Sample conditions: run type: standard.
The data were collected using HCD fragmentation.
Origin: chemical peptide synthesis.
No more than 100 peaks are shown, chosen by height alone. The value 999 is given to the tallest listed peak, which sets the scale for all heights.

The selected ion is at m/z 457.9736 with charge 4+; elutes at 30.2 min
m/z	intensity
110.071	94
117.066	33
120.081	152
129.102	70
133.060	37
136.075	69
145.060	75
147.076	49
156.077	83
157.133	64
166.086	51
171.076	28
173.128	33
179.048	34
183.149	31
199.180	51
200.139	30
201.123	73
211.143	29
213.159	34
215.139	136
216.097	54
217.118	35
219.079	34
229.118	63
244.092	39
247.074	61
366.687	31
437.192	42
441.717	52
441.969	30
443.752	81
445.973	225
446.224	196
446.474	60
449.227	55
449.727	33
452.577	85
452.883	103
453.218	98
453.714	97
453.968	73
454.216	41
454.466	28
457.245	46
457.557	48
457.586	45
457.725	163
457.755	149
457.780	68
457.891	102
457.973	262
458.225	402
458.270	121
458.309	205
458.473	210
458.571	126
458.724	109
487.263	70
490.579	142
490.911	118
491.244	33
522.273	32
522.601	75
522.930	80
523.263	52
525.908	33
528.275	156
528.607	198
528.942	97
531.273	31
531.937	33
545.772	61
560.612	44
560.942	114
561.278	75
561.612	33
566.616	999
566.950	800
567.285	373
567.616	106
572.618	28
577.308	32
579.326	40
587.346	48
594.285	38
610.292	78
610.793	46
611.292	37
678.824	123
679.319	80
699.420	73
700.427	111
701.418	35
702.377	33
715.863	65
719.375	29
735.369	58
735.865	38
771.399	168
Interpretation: MDLLHENGPRPGLHEN (99%)
Calculated monoisotopic mass: 1827.8686 Da; Error: -1.8 ppm; Share of listed intensity explained: 51%; Bond coverage: 7 of 15; Precursor neutral mass: 1827.865 Da; Residues the ladder does not order: H5-E6, N7-L13, H14-E15
Labelled peaks: 110.071 -> H immonium, 133.060 -> y1, 219.079 -> a2, 244.092 -> y2-H2O, 247.074 -> b2, 452.883 -> y12^3, 453.218 -> y12^3 M+1, 457.973 -> p^4, 458.225 -> p^4 M+1, 458.473 -> p^4 M+2, 458.724 -> p^4 M+3, 490.579 -> y13^3, 490.911 -> y13^3 M+1, 491.244 -> y13^3 M+2, 528.275 -> y14^3, 528.607 -> y14^3 M+1, 528.942 -> y14^3 M+2, 545.772 -> y10^2, 566.616 -> y15^3, 566.950 -> y15^3 M+1, 567.285 -> y15^3 M+2, 567.616 -> y15^3 M+3, 610.292 -> p^3, 678.824 -> y12^2, 679.319 -> y12^2 M+1, 715.863 -> b13^2, 735.369 -> y13^2, 735.865 -> y13^2 M+1